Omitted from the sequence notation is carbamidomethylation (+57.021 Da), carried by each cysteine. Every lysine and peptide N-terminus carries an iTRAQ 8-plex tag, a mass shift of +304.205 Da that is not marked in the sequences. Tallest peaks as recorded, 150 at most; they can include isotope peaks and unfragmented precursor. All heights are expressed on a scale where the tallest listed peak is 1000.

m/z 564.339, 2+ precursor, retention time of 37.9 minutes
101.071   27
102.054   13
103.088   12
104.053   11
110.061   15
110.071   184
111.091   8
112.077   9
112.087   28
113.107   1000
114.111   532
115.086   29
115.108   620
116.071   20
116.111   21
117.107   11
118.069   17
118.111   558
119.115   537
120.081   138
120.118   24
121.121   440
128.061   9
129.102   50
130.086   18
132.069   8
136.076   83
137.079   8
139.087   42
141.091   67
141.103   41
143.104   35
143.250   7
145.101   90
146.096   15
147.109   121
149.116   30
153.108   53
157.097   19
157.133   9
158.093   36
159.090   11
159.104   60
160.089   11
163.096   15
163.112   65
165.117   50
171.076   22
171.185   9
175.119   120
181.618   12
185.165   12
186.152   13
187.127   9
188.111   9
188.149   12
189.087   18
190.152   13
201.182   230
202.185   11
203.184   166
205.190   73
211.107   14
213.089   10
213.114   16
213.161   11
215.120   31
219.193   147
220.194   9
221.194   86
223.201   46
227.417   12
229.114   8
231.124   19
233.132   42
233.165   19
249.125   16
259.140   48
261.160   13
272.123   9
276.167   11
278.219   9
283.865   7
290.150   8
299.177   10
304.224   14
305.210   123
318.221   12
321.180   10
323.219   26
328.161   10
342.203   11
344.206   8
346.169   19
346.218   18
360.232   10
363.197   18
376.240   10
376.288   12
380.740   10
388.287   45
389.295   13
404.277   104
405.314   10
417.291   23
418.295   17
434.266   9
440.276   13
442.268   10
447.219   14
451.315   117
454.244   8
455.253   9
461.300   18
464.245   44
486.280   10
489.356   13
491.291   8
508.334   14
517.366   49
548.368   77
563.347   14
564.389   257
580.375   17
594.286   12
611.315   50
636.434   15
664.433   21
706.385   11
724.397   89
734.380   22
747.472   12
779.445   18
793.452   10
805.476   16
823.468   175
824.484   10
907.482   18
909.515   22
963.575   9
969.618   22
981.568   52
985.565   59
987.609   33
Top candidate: VLFTSTR
Certainty: secure, 99%
Runners-up: n/a
Modified residues: only the fixed ones
Intensity explained: 53%
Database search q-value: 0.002
Neutral mass: 1126.663 Da
Residues the ladder does not order: none
Assigned peaks: 113.107 (reporter); 115.108 (reporter); 118.111 (reporter); 119.115 (reporter); 114.111 (reporter); 121.121 (reporter); 175.119 (y1); 404.277 (b1); 724.397 (y6); 611.315 (y5); 517.366 (b2); 259.140 (y2-NH3); 464.245 (y4); 158.093 (y1-NH3); 112.087 (imm. R-NH3); 120.118 (reporter); 664.433 (b3); 116.111 (reporter); 346.169 (y3-NH3); 363.197 (y3); 636.434 (a3); 447.219 (y4-NH3); 594.286 (y5-NH3); 747.472 (b4-H2O); 376.288 (a1); 117.107 (reporter); 706.385 (y6-H2O); 276.167 (y2)

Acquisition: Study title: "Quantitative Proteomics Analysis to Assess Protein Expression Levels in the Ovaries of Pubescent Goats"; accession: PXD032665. The sample was prepared from Capra hircus. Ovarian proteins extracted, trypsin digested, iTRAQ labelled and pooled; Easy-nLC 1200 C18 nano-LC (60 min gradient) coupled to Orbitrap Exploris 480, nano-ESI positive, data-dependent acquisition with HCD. Conditions of this sample: strain: Anhui white goat; material: ovary; itraq mix: prepubertal and pubertal ovaries. Digest: trypsin.